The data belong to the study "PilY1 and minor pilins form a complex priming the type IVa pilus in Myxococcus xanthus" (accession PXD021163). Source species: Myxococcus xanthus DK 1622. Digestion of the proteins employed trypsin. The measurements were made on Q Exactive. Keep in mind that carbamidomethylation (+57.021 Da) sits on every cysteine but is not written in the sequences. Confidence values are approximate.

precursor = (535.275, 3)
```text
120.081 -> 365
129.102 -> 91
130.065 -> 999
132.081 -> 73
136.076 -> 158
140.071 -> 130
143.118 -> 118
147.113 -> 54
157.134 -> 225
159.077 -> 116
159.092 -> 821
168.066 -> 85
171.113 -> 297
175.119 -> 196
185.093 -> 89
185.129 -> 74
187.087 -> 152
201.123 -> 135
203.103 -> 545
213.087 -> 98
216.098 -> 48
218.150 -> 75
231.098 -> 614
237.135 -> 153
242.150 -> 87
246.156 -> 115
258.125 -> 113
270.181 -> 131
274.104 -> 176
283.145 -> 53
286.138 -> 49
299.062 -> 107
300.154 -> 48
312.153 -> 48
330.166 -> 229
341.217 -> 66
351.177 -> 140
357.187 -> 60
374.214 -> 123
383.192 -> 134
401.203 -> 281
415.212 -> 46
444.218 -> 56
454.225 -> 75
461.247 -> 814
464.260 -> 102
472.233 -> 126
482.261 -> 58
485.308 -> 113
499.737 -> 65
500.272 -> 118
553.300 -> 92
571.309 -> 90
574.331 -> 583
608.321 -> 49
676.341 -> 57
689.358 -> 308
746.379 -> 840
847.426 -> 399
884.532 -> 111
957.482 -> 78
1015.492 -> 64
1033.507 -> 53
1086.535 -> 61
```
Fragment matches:
m/z 143.118: int(VA-CO)
m/z 159.077: int(TG)
m/z 159.092: imm. W
m/z 171.113: int(VA)
m/z 175.119: y1
m/z 201.123: int(IS)
m/z 203.103: a2
m/z 213.087: b2-H2O
m/z 216.098: int(SQ)
m/z 231.098: b2
m/z 242.150: int(AVA)
m/z 246.156: y2
m/z 258.125: int(AW)
m/z 270.181: int(VAV)
m/z 274.104: int(TGD)
m/z 286.138: int(GDI)
m/z 300.154: int(EVA)
m/z 312.153: b3-H2O
m/z 330.166: b3
m/z 341.217: int(VAVA)
m/z 357.187: y3-NH3
m/z 374.214: y3
m/z 383.192: b4-H2O
m/z 401.203: b4
m/z 415.212: y8-H2O++
m/z 444.218: y4-NH3
m/z 461.247: y4
m/z 482.261: b5-H2O
m/z 500.272: b5
m/z 553.300: b6-H2O
m/z 571.309: b6
m/z 574.331: y5
m/z 689.358: y6
m/z 746.379: y7
m/z 847.426: y8
m/z 1015.492: y9-H2O
m/z 1033.507: y9
m/z 1086.535: y10-H2O
ID: TEVAVAWTGDISQAR
Certainty: firm
Lower-ranked matches: none
PTMs: none
Elemental formula: C69H110N20O24
Calculated monoisotopic mass: 1602.8002 Da
Share of listed intensity explained: 68%
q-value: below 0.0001
Source protein: Porin (MXAN_5855, Q1D031)
Residues: 358-372
Observed mass: 1602.803 Da